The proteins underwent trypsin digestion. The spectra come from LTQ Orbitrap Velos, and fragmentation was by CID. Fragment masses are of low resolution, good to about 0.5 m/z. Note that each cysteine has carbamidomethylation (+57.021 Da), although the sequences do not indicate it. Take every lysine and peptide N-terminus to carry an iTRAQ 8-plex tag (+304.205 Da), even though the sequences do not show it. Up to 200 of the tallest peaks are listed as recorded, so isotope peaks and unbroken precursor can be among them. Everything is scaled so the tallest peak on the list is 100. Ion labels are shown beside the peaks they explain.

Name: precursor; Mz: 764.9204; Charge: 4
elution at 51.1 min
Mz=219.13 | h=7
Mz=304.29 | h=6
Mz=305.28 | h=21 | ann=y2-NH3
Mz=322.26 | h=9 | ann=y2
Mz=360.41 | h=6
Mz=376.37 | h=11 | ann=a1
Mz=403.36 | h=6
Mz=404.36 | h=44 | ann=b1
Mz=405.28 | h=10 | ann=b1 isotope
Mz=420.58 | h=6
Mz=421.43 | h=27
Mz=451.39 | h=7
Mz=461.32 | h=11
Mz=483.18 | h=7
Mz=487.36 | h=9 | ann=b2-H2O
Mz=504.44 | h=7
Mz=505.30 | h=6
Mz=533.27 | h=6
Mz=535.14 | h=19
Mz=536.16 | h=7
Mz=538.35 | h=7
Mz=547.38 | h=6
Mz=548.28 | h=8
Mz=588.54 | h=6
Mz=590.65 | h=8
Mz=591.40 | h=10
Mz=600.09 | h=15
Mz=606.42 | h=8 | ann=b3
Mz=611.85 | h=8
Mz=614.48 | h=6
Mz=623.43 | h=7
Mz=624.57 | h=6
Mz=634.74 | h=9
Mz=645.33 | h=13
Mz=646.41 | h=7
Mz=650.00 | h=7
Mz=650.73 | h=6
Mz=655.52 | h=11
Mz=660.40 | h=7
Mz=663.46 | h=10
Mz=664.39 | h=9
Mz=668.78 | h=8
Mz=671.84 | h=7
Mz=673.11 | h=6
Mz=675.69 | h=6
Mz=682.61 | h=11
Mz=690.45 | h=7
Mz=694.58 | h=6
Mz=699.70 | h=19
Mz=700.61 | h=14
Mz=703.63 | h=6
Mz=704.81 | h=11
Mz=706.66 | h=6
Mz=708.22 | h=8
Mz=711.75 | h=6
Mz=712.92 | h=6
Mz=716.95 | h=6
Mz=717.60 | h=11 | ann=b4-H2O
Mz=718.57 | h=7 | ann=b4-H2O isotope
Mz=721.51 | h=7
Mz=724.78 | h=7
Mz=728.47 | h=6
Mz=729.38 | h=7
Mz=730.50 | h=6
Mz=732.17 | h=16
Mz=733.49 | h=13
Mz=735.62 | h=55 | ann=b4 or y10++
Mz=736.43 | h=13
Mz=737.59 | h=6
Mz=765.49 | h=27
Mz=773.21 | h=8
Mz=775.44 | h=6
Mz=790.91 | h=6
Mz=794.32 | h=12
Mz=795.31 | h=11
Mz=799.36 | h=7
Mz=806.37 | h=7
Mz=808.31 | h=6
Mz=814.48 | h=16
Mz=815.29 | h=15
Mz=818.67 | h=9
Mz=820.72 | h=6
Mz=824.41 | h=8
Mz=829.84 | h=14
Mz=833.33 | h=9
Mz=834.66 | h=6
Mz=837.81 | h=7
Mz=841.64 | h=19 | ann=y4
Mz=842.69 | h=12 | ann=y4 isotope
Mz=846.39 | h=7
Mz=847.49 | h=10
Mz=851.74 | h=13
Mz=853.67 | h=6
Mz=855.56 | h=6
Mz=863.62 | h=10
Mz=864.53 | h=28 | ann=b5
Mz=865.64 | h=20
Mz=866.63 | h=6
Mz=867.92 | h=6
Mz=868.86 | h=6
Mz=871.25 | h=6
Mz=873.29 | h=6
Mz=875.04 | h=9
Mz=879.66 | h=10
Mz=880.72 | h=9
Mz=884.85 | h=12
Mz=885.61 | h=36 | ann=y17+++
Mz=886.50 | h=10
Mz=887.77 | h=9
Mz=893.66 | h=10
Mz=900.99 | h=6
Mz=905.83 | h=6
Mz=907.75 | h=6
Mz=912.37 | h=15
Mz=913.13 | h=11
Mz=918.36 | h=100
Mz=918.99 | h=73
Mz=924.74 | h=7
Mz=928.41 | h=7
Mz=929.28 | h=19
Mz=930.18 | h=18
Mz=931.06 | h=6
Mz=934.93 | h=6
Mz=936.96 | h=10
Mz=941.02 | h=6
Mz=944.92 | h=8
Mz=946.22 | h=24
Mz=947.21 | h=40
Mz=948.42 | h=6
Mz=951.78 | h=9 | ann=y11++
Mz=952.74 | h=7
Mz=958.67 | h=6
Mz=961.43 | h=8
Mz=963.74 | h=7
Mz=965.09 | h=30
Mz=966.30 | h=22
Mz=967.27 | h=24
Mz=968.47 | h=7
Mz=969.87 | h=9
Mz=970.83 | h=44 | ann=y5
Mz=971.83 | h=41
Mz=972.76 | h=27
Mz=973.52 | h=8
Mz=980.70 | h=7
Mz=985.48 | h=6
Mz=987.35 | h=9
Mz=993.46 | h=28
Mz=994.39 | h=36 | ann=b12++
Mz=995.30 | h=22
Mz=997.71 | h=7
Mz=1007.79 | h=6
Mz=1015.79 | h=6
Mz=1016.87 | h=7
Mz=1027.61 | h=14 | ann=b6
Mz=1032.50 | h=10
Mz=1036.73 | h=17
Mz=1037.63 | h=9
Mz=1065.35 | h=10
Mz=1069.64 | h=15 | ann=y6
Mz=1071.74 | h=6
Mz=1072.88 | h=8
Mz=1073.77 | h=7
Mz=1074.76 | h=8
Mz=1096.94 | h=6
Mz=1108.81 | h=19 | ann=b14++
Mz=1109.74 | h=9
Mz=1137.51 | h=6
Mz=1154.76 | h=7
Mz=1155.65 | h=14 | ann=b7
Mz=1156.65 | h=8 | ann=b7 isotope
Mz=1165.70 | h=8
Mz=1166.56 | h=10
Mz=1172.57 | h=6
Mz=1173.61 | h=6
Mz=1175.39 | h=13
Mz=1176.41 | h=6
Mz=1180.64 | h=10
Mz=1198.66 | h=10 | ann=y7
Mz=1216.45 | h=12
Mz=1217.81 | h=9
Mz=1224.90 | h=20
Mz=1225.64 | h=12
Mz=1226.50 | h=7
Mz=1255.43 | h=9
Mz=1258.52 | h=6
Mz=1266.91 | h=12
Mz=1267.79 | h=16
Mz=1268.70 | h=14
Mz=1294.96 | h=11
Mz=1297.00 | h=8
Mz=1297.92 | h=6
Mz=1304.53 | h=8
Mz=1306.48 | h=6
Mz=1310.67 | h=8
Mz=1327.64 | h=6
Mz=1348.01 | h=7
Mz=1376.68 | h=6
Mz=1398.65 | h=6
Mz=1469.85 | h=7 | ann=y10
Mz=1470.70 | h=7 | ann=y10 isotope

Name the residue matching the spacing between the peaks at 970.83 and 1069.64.
Gap of 98.81 observed, consistent with residue mass 99.07 for valine (V).

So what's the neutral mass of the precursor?
3055.652 Da, which is the difference m/z − 1.00728 multiplied by 4.

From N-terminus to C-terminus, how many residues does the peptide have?
The peptide has 18 residues.

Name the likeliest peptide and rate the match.
VTTEEYQKAAEEVESKFR - confident, 99%

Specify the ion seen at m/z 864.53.
m/z 864.53 is identified as b5, representing the first 5 residues (VTTEE), charge 1+.